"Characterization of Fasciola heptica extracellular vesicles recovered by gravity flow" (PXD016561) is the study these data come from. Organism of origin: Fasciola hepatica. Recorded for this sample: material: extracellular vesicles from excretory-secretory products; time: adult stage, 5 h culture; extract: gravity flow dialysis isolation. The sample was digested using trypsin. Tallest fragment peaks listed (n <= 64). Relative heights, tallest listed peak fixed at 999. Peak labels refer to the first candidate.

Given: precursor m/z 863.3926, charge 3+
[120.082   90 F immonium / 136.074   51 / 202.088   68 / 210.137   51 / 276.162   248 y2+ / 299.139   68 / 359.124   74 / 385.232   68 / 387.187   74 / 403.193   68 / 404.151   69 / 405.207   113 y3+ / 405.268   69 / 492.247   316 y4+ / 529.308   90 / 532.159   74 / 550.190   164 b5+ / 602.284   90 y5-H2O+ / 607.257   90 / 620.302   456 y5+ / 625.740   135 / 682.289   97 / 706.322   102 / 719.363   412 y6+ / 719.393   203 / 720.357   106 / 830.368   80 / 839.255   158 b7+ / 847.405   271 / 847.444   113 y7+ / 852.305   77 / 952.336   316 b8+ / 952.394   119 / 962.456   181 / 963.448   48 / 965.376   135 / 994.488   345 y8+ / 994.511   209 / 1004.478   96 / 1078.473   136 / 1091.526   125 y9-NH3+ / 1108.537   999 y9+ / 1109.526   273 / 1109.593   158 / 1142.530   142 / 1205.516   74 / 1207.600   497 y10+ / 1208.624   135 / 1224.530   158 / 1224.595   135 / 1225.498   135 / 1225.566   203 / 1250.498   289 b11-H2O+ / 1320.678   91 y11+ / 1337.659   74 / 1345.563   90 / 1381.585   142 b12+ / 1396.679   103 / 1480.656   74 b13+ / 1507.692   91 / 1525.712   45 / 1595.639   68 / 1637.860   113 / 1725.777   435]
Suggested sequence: SSC[Carbamidomethyl]SQC[Carbamidomethyl]EISQTLVNFQVQSETR, very strong, 99%
Molecular formula: C104H170N32O41S2
Theoretical neutral mass: 2587.1643 Da
Error: -3.2 ppm
Bonds covered: 13 of 21